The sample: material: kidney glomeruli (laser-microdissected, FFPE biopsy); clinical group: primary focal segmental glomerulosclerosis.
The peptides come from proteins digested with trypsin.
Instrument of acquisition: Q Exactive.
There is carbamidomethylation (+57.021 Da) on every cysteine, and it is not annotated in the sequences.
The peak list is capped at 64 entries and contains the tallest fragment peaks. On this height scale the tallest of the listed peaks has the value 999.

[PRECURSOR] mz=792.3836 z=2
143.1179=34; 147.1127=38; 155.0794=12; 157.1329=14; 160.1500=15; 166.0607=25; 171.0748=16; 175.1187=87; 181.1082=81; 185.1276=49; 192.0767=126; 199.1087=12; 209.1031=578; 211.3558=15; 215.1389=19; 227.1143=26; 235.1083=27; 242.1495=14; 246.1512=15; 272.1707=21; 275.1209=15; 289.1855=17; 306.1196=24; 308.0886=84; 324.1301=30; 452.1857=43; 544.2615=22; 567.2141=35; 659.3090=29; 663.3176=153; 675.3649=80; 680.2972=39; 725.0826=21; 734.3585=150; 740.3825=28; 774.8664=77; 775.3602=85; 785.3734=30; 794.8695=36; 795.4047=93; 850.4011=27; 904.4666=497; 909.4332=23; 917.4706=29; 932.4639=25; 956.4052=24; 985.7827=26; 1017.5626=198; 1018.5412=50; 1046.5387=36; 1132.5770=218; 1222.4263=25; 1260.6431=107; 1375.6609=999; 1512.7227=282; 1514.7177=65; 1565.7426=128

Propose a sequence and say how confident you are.
1. AHN[Deamidated]QDLGLAGSCLAR (99%)

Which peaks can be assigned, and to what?
157.1329 = internal LA-CO, 175.1187 = y1, 181.1082 = a2, 185.1276 = internal LA, 209.1031 = b2, 242.1495 = internal GLA, 306.1196 = b3-H2O, 324.1301 = b3, 452.1857 = b4, 567.2141 = b5, 663.3176 = y6, 680.2972 = b6, 734.3585 = y7, 850.4011 = b8, 904.4666 = y9, 1017.5626 = y10, 1132.5770 = y11, 1260.6431 = y12, 1375.6609 = y13, 1512.7227 = y14